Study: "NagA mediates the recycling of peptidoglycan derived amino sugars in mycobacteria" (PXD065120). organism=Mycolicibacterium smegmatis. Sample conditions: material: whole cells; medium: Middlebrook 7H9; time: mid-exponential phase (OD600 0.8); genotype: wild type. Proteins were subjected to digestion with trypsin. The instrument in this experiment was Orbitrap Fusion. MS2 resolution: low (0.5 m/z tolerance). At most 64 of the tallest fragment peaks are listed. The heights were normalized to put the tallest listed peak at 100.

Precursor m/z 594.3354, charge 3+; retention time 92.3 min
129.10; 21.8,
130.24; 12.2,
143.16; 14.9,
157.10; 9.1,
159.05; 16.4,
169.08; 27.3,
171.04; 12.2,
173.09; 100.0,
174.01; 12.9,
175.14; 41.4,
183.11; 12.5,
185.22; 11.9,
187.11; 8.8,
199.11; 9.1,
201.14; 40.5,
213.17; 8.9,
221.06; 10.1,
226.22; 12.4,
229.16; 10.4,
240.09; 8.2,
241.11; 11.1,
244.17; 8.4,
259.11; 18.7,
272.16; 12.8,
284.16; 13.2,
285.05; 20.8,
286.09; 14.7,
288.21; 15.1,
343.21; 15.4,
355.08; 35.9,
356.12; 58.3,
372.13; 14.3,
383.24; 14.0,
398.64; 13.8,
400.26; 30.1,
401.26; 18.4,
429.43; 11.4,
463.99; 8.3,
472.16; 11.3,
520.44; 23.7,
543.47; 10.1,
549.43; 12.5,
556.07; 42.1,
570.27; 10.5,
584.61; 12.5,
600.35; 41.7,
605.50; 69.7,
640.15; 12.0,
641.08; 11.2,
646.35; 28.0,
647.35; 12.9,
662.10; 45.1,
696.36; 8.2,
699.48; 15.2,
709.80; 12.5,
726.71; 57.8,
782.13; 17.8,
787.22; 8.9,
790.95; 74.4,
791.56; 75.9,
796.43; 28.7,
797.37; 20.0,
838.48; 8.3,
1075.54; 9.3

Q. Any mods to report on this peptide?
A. No, none to report.

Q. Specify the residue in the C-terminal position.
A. Arginine, symbol R.

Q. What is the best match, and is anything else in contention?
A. {"TVEELVAIAEGIGRPAR": "high"}

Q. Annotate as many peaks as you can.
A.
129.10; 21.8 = n/a,
130.24; 12.2 = n/a,
143.16; 14.9 = n/a,
157.10; 9.1 = y(1)-H2O,
159.05; 16.4 = n/a,
169.08; 27.3 = n/a,
171.04; 12.2 = n/a,
173.09; 100.0 = a(2),
174.01; 12.9 = n/a,
175.14; 41.4 = y(1),
183.11; 12.5 = b(2)-H2O,
185.22; 11.9 = n/a,
187.11; 8.8 = n/a,
199.11; 9.1 = n/a,
201.14; 40.5 = b(2),
213.17; 8.9 = n/a,
221.06; 10.1 = n/a,
226.22; 12.4 = n/a,
229.16; 10.4 = y(2)-NH3,
240.09; 8.2 = n/a,
241.11; 11.1 = n/a,
244.17; 8.4 = n/a,
259.11; 18.7 = n/a,
272.16; 12.8 = n/a,
284.16; 13.2 = n/a,
285.05; 20.8 = n/a,
286.09; 14.7 = n/a,
288.21; 15.1 = n/a,
343.21; 15.4 = y(3),
355.08; 35.9 = n/a,
356.12; 58.3 = n/a,
372.13; 14.3 = n/a,
383.24; 14.0 = n/a,
398.64; 13.8 = n/a,
400.26; 30.1 = n/a,
401.26; 18.4 = n/a,
429.43; 11.4 = n/a,
463.99; 8.3 = y(9)^2 or b(9)^2,
472.16; 11.3 = n/a,
520.44; 23.7 = y(10)^2,
543.47; 10.1 = n/a,
549.43; 12.5 = n/a,
556.07; 42.1 = y(11)^2,
570.27; 10.5 = n/a,
584.61; 12.5 = n/a,
600.35; 41.7 = n/a,
605.50; 69.7 = y(12)^2,
640.15; 12.0 = n/a,
641.08; 11.2 = n/a,
646.35; 28.0 = n/a,
647.35; 12.9 = n/a,
662.10; 45.1 = y(13)^2,
696.36; 8.2 = n/a,
699.48; 15.2 = n/a,
709.80; 12.5 = n/a,
726.71; 57.8 = y(14)^2,
782.13; 17.8 = n/a,
787.22; 8.9 = n/a,
790.95; 74.4 = y(15)^2,
791.56; 75.9 = n/a,
796.43; 28.7 = n/a,
797.37; 20.0 = n/a,
838.48; 8.3 = y(8)-NH3,
1075.54; 9.3 = n/a

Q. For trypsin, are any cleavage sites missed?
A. None were missed.